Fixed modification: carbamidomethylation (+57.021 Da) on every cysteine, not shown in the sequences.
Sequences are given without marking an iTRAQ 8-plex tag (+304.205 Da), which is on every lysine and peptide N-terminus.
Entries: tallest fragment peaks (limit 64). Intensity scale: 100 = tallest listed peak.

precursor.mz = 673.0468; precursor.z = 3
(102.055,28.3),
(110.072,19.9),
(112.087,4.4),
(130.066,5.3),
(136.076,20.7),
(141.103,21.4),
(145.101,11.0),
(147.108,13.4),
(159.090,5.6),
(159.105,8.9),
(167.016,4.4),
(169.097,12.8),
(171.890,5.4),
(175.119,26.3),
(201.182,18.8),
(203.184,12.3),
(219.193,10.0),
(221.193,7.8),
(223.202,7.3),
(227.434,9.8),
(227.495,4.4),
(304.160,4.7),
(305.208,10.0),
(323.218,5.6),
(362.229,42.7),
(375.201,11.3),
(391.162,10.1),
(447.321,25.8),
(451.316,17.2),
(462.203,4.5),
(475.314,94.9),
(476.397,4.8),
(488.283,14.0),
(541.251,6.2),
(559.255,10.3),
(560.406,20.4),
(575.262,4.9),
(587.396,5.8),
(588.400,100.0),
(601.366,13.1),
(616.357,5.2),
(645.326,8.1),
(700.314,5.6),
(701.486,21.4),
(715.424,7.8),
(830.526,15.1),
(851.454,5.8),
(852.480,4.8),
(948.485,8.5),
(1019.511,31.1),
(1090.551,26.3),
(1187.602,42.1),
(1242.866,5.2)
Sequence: GLLIEPAAN(-17.03)SYLLAER
Posterior probability: 0.75
Fragment annotation: 102.055 E immonium, 112.087 R-NH3 immonium, 136.076 Y immonium, 141.103 internal-PA-CO, 169.097 internal-PA, 175.119 y1, 304.160 y2, 362.229 b1, 375.201 y3, 447.321 a2, 475.314 b2, 488.283 y4, 560.406 a3, 588.400 b3, 601.366 y5, 701.486 b4, 830.526 b5, 851.454 y7, 948.485 y8, 1019.511 y9, 1090.551 y10, 1187.602 y11

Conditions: Sample origin: Capra hircus. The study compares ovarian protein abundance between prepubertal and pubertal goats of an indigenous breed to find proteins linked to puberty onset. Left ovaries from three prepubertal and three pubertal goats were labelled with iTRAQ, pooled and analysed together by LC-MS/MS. Recorded for this sample: strain: Anhui white goat; material: ovary; itraq mix: prepubertal and pubertal ovaries. Proteins were subjected to digestion with trypsin. Analysis was carried out on Q Exactive HF.